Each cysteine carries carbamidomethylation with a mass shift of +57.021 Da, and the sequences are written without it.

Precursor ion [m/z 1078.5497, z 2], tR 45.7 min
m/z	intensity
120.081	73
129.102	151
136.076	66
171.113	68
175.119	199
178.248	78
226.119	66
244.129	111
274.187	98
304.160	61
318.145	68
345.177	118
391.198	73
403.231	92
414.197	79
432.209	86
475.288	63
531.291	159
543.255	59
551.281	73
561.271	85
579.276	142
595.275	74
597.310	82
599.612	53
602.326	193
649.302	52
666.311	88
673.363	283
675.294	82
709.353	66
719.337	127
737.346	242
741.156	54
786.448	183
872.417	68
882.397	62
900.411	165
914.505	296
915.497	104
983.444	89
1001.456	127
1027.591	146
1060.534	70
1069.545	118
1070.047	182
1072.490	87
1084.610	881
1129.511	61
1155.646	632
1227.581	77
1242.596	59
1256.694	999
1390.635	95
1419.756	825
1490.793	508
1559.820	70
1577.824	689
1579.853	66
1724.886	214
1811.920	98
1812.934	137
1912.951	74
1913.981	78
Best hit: KDTSFSAYTAGLQIAAQVER
Match confidence: 0.99
Calculated monoisotopic mass: 2155.0909 Da | Error: -2.8 ppm | Intensity explained: 86% | Bond coverage: 18 of 19 | Stretches of unproven order: K1-D2
Identified fragments: 120.081 imm F; 136.076 imm Y; 171.113 internal GL; 175.119 y1; 226.119 b2-H2O; 244.129 b2; 304.160 y2; 345.177 b3; 403.231 y3; 414.197 b4-H2O; 432.209 b4; 531.291 y4; 551.281 a5; 561.271 b5-H2O; 579.276 b5; 602.326 y5; 666.311 b6; 673.363 y6; 709.353 a7; 719.337 b7-H2O; 737.346 b7; 786.448 y7; 872.417 a8; 882.397 b8-H2O; 900.411 b8; 914.505 y8; 983.444 b9-H2O; 1001.456 b9; 1027.591 y9; 1069.545 parent-H2O++; 1070.047 parent-NH3++; 1072.490 b10; 1084.610 y10; 1129.511 b11; 1155.646 y11; 1242.596 b12; 1256.694 y12; 1419.756 y13; 1490.793 y14; 1559.820 y15-H2O; 1577.824 y15; 1724.886 y16; 1811.920 y17; 1812.934 y17 iso1; 1912.951 y18

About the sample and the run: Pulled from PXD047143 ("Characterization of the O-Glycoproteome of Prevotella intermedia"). Sample organism: Prevotella intermedia ATCC 25611 = DSM 20706. Sample details: strain: ATCC 25611. The proteins had been digested by trypsin. Data acquired on Orbitrap Fusion Lumos.